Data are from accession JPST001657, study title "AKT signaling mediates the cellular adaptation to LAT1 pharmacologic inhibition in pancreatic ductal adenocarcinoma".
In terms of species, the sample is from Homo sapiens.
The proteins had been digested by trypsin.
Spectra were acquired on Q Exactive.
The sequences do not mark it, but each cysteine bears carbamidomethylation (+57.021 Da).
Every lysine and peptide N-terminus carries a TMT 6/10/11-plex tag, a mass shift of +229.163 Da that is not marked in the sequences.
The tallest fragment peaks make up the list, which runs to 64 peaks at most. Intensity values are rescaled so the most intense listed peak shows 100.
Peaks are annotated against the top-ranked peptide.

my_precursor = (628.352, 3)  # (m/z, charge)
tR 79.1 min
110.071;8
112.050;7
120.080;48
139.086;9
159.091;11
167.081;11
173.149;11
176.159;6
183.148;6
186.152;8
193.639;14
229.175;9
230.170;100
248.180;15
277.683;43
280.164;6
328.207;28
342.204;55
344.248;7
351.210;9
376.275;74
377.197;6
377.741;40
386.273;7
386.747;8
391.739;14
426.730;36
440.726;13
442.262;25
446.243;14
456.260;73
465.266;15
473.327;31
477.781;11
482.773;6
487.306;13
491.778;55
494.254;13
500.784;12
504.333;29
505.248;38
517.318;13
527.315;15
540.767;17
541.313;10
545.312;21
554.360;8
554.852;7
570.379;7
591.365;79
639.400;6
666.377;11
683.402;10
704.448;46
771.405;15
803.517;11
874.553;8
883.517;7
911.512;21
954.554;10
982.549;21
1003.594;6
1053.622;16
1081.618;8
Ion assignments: 230.170 whole tag; 591.365 y3; 376.275 y1; 456.260 b6-H3PO4++; 491.778 b7-H3PO4++; 342.204 b4-H3PO4++; 704.448 y4; 277.683 b3-H3PO4++; 505.248 b6++; 504.333 y2; 911.512 b6-H3PO4; 982.549 b7-H3PO4; 540.767 b7++; 391.739 b5-H3PO4++; 193.639 b1++; 487.306 y2-NH3; 440.726 b5++; 803.517 y5; 683.402 b4-H3PO4; 541.313 b8-H3PO4++; 554.360 b3-H3PO4; 1081.618 b8-H3PO4; 874.553 y6; 386.273 b1; 1003.594 y7
First choice: RVS[Phospho]EVEAVLSQK (99%)
PTMs: phosphorylation on S3 | Elemental formula: C73[13C]8H142N19[15N]2O27P | Calculated monoisotopic mass: 1882.0331 Da | Matched intensity: 59% | Cleavages seen: 8 of 11 | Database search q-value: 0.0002 | Protein: Citron Rho-interacting kinase (CIT, O14578) | Neutral mass: 1882.034 Da